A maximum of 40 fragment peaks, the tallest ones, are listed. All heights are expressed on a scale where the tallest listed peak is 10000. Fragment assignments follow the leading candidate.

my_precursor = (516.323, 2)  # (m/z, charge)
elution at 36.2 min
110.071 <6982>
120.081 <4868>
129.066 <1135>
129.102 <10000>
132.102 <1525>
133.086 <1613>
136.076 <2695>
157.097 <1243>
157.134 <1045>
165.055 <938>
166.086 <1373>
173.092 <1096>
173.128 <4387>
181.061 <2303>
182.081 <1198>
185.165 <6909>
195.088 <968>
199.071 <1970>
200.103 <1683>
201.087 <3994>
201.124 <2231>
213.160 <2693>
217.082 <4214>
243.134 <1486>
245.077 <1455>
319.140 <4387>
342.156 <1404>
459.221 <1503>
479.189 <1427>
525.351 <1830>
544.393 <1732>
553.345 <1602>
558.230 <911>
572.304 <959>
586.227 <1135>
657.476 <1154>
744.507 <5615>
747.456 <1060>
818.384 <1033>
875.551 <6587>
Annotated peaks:
544.393: y4
657.476: y5
744.507: y6
875.551: y7
157.097: b2
129.102: a2
Candidates, best first:
* GVMSLIRKK - high
Elemental formula: C45H86N14O11S
Bond coverage: 4 of 8
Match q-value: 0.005
Source protein: Chromodomain-helicase-DNA-binding protein 4 (CHD4, Q14839)
Position in protein: 1497-1505
Protein's organism: Homo sapiens

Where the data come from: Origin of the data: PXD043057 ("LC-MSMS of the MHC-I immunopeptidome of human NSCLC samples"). Sample from Homo sapiens. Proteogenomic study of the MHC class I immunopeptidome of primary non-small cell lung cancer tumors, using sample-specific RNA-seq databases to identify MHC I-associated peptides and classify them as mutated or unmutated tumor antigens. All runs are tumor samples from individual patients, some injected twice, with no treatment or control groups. Experimental condition: material: lung tumor tissue; clinical group: non-small cell lung carcinoma; extract: MHC class I immunoprecipitation (W6/32), eluted peptides. Proteolytic digestion was not part of the sample preparation. Note that the instrument was orbitrap.